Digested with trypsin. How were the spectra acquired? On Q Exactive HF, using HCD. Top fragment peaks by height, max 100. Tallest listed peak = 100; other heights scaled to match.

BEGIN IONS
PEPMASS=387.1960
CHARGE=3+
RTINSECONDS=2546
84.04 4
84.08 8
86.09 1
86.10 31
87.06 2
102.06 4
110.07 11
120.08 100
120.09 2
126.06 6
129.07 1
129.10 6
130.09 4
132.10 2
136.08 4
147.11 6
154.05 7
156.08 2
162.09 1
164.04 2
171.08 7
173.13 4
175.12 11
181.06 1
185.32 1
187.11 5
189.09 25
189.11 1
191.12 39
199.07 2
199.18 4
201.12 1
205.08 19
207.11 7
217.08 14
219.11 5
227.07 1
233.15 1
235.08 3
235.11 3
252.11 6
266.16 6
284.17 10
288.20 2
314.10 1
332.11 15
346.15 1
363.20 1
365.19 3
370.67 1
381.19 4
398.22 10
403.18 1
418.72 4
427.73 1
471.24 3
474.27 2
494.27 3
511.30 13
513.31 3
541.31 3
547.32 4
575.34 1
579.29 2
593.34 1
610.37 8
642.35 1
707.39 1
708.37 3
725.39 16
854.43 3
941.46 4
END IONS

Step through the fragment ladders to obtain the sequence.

The uncharged mass of the precursor at m/z 387.1960 (3+) is 1158.566 Da.

The y ions, taken from the C-terminus, build up from water plus a proton (19.018):
y1 147.11: +128.09 = K
y2 284.17: +137.06 = H
y3 398.22: +114.05 = N
y4 511.30: +113.08 = L/I
y5 610.37: +99.07 = V
y6 725.39: +115.02 = D
y7 854.43: +129.04 = E
y8 941.46: +87.03 = S
Spacing between the final y ion and MH+: 218.11 = a gap that could be A + F

What the steps support is <gap 218.11>SEDVLNHK; they leave the rest open. L is written for L/I.

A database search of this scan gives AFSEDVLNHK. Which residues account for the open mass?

218.11 Da is AF, whose residues add up to 218.106.
The peptide's calculated mass is 1158.567 Da.

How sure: 99%
Identified fragments: 84.04 [immonium E-H2O]; 84.08 [immonium K-NH3]; 86.10 [immonium L/I]; 87.06 [immonium N]; 102.06 [immonium E]; 110.07 [immonium H]; 120.08 [immonium F]; 129.10 [y1-H2O]; 130.09 [y1-NH3]; 147.11 [y1]; 189.09 [internal SE-CO]; 191.12 [a2]; 199.07 [internal SE-H2O]; 207.11 [internal FS-CO]; 217.08 [internal SE]; 219.11 [b2]; 235.11 [internal FS]; 252.11 [internal NH]; 266.16 [y2-H2O]; 284.17 [y2]; 314.10 [internal SED-H2O]; 332.11 [internal SED]; 363.20 [y6^2]; 365.19 [internal LNH]; 381.19 [precursor-H2O^3]; 398.22 [y3]; 418.72 [y7-H2O^2]; 471.24 [y8^2]; 494.27 [y4-NH3]; 511.30 [y4]; 593.34 [y5-NH3]; 610.37 [y5]; 707.39 [y6-H2O]; 708.37 [y6-NH3]; 725.39 [y6]; 854.43 [y7]; 941.46 [y8]